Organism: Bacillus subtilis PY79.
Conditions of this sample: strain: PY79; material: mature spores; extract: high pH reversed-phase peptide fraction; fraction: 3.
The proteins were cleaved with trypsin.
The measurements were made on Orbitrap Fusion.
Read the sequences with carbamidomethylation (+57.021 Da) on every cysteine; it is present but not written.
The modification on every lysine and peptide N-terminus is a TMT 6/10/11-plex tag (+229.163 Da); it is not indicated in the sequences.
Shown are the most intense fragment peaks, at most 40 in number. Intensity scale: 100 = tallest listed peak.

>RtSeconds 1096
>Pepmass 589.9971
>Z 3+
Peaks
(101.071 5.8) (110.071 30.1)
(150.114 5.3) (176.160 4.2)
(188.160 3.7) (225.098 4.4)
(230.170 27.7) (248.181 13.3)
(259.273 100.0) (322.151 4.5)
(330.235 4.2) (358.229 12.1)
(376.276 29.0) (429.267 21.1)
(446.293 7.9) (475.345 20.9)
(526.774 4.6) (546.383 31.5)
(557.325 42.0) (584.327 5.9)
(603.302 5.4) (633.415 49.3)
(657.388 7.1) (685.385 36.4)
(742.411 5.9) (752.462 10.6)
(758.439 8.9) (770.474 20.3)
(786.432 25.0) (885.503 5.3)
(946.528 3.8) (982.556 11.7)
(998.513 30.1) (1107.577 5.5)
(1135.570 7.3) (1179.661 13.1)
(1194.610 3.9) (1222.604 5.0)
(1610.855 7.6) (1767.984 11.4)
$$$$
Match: QAQQTPDHSAVK (99%)
Modified residues: only the fixed ones; Mass error: +0.8 ppm; Protein match: Surfactin synthase subunit 2 (srfAB, Q04747); Observed mass: 1766.969 Da
Fragment matches:
376.276: y1
475.345: y2
546.383: y3
633.415: y4
770.474: y5
885.503: y6
982.556: y7
358.229: b1
429.267: b2
557.325: b3
685.385: b4
786.432: b5
998.513: b7
1135.570: b8
1222.604: b9
752.462: y5-H2O
330.235: a1
657.388: a4
758.439: a5
1107.577: a8
1194.610: a9
584.327: parent-NH3 3+
1767.984: parent
225.098: int HS
101.071: Imm-Q
110.071: Imm-H
230.170: cleaved tag